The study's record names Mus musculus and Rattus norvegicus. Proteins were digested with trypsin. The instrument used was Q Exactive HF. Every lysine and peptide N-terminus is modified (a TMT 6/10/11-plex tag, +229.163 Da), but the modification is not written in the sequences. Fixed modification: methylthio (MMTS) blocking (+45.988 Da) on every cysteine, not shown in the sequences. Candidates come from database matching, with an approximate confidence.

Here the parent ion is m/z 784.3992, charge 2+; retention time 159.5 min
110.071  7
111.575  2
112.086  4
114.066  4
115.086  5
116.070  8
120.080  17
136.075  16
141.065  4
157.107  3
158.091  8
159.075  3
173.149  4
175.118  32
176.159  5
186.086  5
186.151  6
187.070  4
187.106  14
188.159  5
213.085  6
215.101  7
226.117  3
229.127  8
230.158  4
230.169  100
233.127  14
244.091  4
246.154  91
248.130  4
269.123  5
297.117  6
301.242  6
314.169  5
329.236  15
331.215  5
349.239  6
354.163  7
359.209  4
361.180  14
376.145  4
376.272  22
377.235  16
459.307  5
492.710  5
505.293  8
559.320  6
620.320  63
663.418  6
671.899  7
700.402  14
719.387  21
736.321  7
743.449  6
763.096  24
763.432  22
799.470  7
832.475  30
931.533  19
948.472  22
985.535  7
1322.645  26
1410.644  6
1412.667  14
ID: FQDVLPYDDAR
Match probability: 99%
Elemental formula: C68[13C]4H107N16[15N]O22 | Calculated mass: 1566.7881 Da | Precursor error: -2.7 ppm | Cleavages seen: 8 of 10 | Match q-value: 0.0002 | Observed mass: 1566.784 Da
Assignments: 175.118 (y1); 246.154 (y2); 361.180 (y3); 736.321 (y6); 948.472 (y8); 377.235 (b1); 505.293 (b2); 620.320 (b3); 719.387 (b4); 832.475 (b5); 1322.645 (b9); 157.107 (y1-H2O); 158.091 (y1-NH3); 229.127 (y2-NH3); 349.239 (a1); 159.075 (int. DA-CO); 187.070 (int. DA); 187.106 (int. DV-CO); 215.101 (int. DV); 244.091 (int. QD); 376.145 (int. PYD); 112.086 (R-NH3 immonium); 120.080 (F immonium); 136.075 (Y immonium); 230.169 (cleaved tag)